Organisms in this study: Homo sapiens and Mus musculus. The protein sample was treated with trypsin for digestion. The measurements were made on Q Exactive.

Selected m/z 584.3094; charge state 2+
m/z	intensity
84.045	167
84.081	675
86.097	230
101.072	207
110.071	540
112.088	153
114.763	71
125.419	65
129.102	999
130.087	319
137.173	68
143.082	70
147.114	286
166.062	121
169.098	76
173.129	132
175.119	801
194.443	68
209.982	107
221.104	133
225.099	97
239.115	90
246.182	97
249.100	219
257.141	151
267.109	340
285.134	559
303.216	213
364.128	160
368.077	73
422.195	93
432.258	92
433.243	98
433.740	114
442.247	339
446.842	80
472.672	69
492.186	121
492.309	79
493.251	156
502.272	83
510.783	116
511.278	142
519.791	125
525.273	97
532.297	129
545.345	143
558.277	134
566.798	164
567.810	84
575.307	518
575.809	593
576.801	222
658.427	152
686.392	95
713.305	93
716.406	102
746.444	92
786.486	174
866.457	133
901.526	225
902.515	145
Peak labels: 175.119 is y(1), 303.216 is y(2), 432.258 is y(3), 545.345 is y(4), 658.427 is y(5), 786.486 is y(6), 901.526 is y(7), 519.791 is y(8)^2, 267.109 is b(2), 510.783 is y(8)-18^2, 511.278 is y(8)-17^2, 249.100 is b(2)-18, 364.128 is b(3)-18, 492.186 is b(4)-18, 239.115 is a(2), 575.307 is parent-18^2, 84.045 is imm(E-18), 84.081 is imm(K-17), 86.097 is imm(L/I), 101.072 is imm(Q), 110.071 is imm(H), 112.088 is imm(R-17), 575.809 is parent-18^2 isotope
Assignment: EHDQLIEKR, 0.99
Modified residues: none
Elemental formula: C49H82N16O17
Precursor mass error: -0.1 ppm
Share of listed intensity explained: 50%
Bonds covered: 8 of 8
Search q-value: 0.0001
Protein: Exportin-1 (XPO1, O14980)
Protein's organism: Homo sapiens
Precursor neutral mass: 1166.604 Da